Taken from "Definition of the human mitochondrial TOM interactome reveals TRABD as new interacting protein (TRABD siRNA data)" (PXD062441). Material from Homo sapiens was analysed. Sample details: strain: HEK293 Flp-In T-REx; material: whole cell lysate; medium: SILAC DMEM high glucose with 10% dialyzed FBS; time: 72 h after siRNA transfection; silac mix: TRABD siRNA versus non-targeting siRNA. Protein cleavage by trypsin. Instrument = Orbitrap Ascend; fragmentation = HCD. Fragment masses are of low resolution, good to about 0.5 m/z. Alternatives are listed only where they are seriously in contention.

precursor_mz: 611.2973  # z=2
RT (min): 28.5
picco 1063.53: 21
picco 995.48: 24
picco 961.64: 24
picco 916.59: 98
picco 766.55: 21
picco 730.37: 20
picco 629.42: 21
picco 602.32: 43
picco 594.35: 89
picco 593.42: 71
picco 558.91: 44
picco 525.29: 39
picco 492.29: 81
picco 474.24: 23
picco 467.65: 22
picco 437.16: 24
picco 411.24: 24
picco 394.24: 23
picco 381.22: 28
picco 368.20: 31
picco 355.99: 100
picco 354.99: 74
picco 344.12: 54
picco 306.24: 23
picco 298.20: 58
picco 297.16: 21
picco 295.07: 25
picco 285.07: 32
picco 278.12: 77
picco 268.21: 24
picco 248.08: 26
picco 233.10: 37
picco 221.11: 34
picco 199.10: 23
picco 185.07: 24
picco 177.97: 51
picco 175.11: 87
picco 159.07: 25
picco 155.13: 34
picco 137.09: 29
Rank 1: [+57.0215]-TFGETHPFTK 85%; or none of these 15%
Mods: carbamidomethylation on the N-terminus
Formula: C56H80N14O17
Calculated monoisotopic mass: 1220.5826 Da
Precursor error: -2.1 ppm
Explained intensity: 33%
Bond coverage: 4 of 9
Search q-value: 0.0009
Protein's organism: Homo sapiens
Stretches of unproven order: G3-T5, H6-F8, T9-K10
Ions assigned:
picco 1063.53: 21 y9
picco 995.48: 24 ?
picco 961.64: 24 ?
picco 916.59: 98 y8
picco 766.55: 21 ?
picco 730.37: 20 b6 or y6
picco 629.42: 21 y5
picco 602.32: 43 prec-18^2+
picco 594.35: 89 ?
picco 593.42: 71 b5
picco 558.91: 44 ?
picco 525.29: 39 ?
picco 492.29: 81 y4 or b4
picco 474.24: 23 b4-18 or y4-18
picco 467.65: 22 ?
picco 437.16: 24 ?
picco 411.24: 24 ?
picco 394.24: 23 ?
picco 381.22: 28 ?
picco 368.20: 31 ?
picco 355.99: 100 ?
picco 354.99: 74 ?
picco 344.12: 54 ?
picco 306.24: 23 b2
picco 298.20: 58 ?
picco 297.16: 21 ?
picco 295.07: 25 ?
picco 285.07: 32 ?
picco 278.12: 77 a2
picco 268.21: 24 ?
picco 248.08: 26 y2
picco 233.10: 37 ?
picco 221.11: 34 ?
picco 199.10: 23 ?
picco 185.07: 24 ?
picco 177.97: 51 ?
picco 175.11: 87 ?
picco 159.07: 25 b1
picco 155.13: 34 ?
picco 137.09: 29 ?